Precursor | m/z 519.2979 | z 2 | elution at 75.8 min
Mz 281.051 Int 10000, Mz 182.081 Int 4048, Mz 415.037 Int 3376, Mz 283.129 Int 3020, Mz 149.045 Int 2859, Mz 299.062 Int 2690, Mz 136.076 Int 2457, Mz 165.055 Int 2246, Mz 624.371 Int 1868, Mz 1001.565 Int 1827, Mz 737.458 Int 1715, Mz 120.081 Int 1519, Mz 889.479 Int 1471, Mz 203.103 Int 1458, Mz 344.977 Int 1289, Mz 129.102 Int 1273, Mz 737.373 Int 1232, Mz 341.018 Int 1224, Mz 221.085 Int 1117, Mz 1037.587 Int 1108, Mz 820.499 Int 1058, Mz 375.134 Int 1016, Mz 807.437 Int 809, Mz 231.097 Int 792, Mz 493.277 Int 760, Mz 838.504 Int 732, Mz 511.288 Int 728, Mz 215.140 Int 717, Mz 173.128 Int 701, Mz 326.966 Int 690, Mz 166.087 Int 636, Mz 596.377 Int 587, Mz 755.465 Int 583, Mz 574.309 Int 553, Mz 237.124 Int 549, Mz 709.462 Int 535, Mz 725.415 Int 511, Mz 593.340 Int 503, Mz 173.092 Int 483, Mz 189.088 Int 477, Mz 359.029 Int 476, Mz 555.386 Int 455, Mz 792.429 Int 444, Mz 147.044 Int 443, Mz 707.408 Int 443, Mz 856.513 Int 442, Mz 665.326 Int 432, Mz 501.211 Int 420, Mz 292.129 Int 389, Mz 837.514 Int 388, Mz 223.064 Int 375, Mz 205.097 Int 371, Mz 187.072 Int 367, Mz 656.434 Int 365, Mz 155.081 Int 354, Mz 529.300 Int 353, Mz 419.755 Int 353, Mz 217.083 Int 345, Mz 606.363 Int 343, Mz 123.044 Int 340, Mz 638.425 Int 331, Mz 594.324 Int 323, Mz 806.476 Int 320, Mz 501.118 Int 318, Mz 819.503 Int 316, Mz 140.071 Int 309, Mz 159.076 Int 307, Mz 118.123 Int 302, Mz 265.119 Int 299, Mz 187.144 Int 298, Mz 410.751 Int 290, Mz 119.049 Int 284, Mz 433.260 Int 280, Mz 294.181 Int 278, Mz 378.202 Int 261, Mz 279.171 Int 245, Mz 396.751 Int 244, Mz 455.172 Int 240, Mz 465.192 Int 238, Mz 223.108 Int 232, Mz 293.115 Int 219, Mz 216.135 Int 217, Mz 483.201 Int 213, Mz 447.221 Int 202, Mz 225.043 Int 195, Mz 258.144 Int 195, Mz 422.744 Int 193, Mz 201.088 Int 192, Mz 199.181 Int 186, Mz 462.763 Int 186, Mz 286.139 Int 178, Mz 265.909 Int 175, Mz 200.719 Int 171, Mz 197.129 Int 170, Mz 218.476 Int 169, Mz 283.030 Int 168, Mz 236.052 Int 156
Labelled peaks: {"182.081": "y1 +Y", "283.129": "y2 +T", "837.514": "y7", "201.088": "b2 +EA", "529.300": "b5 +SKL", "755.465": "b7 +LL", "856.513": "b8 +T", "265.119": "y2-H2O", "378.202": "y3-H2O", "819.503": "y7-H2O", "410.751": "y7-NH3++", "511.288": "b5-H2O", "624.371": "b6-H2O", "737.458": "b7-H2O", "838.504": "b8-H2O", "419.755": "b8-H2O++", "173.092": "a2", "1037.587": "parent", "136.076": "Imm-Y"}
Match: EASKLLLTY - 98%
Molecular formula: C48H80N10O15
Explained intensity: 25%
Bond coverage: 4 of 8
Protein match: Peptide-N(4)-(N-acetyl-beta-glucosaminyl)asparagine amidase (NGLY1, Q96IV0)
Residues: 30-38
Observed mass: 1036.581 Da
Residues the ladder does not order: E1-A2, S3-L5

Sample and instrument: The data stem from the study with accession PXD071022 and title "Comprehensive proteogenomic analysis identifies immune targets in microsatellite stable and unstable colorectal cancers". Organism of origin: Homo sapiens. Conditions of this sample: material: primary tumor tissue (sigmoid colon); clinical group: colon adenocarcinoma; extract: HLA class I peptides (W6/32 immunoprecipitation). Take into account that no protease digestion was applied to these peptides. Recorded on Orbitrap Ascend.